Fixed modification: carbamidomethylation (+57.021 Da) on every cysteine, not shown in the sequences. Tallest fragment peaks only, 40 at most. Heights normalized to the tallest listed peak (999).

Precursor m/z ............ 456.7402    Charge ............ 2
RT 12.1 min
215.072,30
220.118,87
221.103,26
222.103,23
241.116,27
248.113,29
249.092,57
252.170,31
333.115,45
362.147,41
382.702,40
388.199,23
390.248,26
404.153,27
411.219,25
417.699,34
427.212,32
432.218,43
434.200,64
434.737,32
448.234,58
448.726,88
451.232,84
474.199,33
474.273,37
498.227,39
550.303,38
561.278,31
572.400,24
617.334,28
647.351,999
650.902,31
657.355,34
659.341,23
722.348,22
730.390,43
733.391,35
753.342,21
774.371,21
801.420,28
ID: QHPVFER - 0.80 / none of these - 0.20
Matched peaks: 451.23 (y3); 550.30 (y4); 647.35 (y5); 434.20 (y3-NH3); 248.11 (b2-H2O)

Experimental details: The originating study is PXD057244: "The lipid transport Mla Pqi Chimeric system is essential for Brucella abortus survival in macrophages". Taxonomy: Brucella abortus. Conditions of this sample: material: cell lysate; extract: Strep-tag affinity pull-down of MpcA (MagStrep XT beads). Cleaved with trypsin. Spectra from timsTOF Pro.